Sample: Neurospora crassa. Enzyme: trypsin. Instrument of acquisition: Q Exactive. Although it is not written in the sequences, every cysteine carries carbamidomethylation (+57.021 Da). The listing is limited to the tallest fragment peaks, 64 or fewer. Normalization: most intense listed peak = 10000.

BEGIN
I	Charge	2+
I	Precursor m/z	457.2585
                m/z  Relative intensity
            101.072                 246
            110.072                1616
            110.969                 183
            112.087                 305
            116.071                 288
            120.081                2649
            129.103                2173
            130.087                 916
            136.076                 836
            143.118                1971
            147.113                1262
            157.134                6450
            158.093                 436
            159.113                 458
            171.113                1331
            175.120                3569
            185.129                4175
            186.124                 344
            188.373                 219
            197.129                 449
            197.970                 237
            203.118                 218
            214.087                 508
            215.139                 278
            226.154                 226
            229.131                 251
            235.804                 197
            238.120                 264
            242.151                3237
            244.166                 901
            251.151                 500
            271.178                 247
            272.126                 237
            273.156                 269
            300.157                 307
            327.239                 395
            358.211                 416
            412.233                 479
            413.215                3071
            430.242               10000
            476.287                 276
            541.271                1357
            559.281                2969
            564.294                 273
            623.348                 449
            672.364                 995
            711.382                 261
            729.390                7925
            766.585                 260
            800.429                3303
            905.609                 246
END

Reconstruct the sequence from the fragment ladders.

Precursor m/z 457.2585 at 2+ works out to 912.502 Da neutral mass.

Take water plus a proton (19.018) as the start and read the y series from the C-terminus:
y1 175.120: +156.102 = R
y ion 430.242: +255.122 = a gap of unknown composition
y ion 559.281: +129.039 = E
y ion 672.364: +113.083 = L/I
y ion 729.390: +57.026 = G
y ion 800.429: +71.039 = A
Beyond the last y ion, up to the whole peptide (MH+): 113.08 = L/I

For the b series, read from the N-terminus and start from a proton (1.007):
b2 185.129: +184.122 = a gap, perhaps A + L/I
b3 242.151: +57.022 = G

The steps fix LAGLE(255.122 Da)R, where a mass stands for residues that they leave open. L stands for leucine or isoleucine, which have the same mass.

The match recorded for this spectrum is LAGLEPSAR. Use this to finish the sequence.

- PSA: calculated 255.122, observed 255.122
Its calculated mass is 912.503 Da, and the precursor gives 912.502.

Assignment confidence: 0.99
Peaks accounted for:
112.087	imm R-NH3
143.118	int GL-CO
157.134	a2
158.093	y1-NH3
171.113	int GL
175.120	y1
185.129	b2
229.131	y2-NH3
242.151	b3
300.157	int GLE
412.233	y4-H2O
413.215	y4-NH3
430.242	y4
541.271	y5-H2O
559.281	y5
672.364	y6
711.382	y7-H2O
729.390	y7
800.429	y8